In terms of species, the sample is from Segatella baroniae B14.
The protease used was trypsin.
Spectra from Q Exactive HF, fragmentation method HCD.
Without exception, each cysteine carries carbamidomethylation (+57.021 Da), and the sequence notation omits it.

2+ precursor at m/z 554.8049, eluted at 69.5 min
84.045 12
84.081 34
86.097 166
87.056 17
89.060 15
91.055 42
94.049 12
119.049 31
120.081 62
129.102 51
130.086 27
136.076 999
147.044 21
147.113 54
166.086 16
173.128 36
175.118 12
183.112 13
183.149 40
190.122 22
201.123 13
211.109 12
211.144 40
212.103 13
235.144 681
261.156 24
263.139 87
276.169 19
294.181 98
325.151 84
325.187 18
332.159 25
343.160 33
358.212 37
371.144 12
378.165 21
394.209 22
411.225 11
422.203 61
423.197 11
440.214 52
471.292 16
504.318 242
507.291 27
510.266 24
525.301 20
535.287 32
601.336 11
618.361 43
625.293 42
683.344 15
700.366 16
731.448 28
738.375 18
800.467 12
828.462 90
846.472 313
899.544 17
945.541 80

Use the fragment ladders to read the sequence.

The precursor at m/z 554.8049, charge 2+, has a neutral mass of 1107.595 Da.

y-ion series, C-terminus onward, starting at 19.018 (water plus a proton):
y1 147.113: +128.095 = K
y2 294.181: +147.068 = F
y4 504.318: +210.137 = a gap that may be L/I + P (this step gives no order)
y5 618.361: +114.043 = N
y6 731.448: +113.087 = L/I
y7 846.472: +115.024 = tentatively D
y8 945.541: +99.069 = V
Going from the last y ion to the whole peptide (MH+): 163.06 = Y

Stepping through the b ions from the N-terminus, beginning from a proton (1.007):
b2 263.139: +262.132 = a gap that may be V + Y (this step gives no order)
b3 378.165: +115.026 = tentatively D

Putting the steps together: YV[115.026]LN[210.137]FK. This is not a full sequence. Any L could be I.

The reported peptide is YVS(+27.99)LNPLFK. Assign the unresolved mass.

- S(+27.99): calculated 115.027, observed 115.026
- PL: calculated 210.137, observed 210.137
Peptide mass: 1107.596 Da (calculated).

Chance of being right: 0.90
Marked peaks:
imm. K-NH3 84.08
imm. L/I 86.10
imm. N 87.06
imm. F 120.08
y1-H2O 129.10
y1-NH3 130.09
imm. Y 136.08
y1 147.11
internal PL-CO 183.15
internal PL 211.14
internal NP 212.10
a2 235.14
b2 263.14
y2-H2O 276.17
y2 294.18
internal S(+27.99)LN-H2O 325.15
internal LNP 325.19
internal S(+27.99)LN 343.16
internal PLF 358.21
b3 378.17
internal S(+27.99)LNP 440.21
y4 504.32
y5-NH3 601.34
y5 618.36
y6 731.45
y7-H2O 828.46
y7 846.47
y8 945.54